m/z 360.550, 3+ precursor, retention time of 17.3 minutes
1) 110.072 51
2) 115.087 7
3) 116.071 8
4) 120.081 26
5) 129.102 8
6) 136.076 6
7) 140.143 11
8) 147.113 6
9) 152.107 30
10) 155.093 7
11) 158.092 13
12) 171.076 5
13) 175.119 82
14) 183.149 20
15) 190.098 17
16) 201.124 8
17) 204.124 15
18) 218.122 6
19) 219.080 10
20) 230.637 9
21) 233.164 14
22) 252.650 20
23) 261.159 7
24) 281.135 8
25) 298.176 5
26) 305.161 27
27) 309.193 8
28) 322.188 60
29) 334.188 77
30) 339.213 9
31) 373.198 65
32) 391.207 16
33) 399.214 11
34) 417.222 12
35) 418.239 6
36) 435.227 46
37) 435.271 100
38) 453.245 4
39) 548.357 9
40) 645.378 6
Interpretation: HK[Crotonyl]TPIIFR (almost certain, 99%)
Cleavages seen: 6 of 7
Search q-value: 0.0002
Residues the ladder does not order: H1-K2
Marked peaks:
1) 110.072 51 = H immonium
2) 115.087 7 = unassigned
3) 116.071 8 = unassigned
4) 120.081 26 = F immonium
5) 129.102 8 = unassigned
6) 136.076 6 = unassigned
7) 140.143 11 = unassigned
8) 147.113 6 = unassigned
9) 152.107 30 = unassigned
10) 155.093 7 = unassigned
11) 158.092 13 = y1-NH3
12) 171.076 5 = unassigned
13) 175.119 82 = y1
14) 183.149 20 = unassigned
15) 190.098 17 = unassigned
16) 201.124 8 = unassigned
17) 204.124 15 = unassigned
18) 218.122 6 = b3^2
19) 219.080 10 = unassigned
20) 230.637 9 = unassigned
21) 233.164 14 = IF-CO internal
22) 252.650 20 = unassigned
23) 261.159 7 = IF internal
24) 281.135 8 = unassigned
25) 298.176 5 = K[Crotonyl]T internal
26) 305.161 27 = y2-NH3
27) 309.193 8 = unassigned
28) 322.188 60 = y2
29) 334.188 77 = b2
30) 339.213 9 = unassigned
31) 373.198 65 = unassigned
32) 391.207 16 = unassigned
33) 399.214 11 = unassigned
34) 417.222 12 = b3-H2O
35) 418.239 6 = unassigned
36) 435.227 46 = unassigned
37) 435.271 100 = y3
38) 453.245 4 = unassigned
39) 548.357 9 = y4
40) 645.378 6 = b5

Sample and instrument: Sampled organism(s): Escherichia coli. The study asks whether lysine crotonylation occurs in Escherichia coli and how the crotonyltransferase YjgM affects polymyxin resistance through crotonylation of PmrA. Crotonylated peptides were enriched from whole-cell protein digests and analysed by LC-MS/MS. Only one wild-type run is deposited here. Protease for the digest: trypsin. Instrument used: Q Exactive. Fragmentation used: HCD.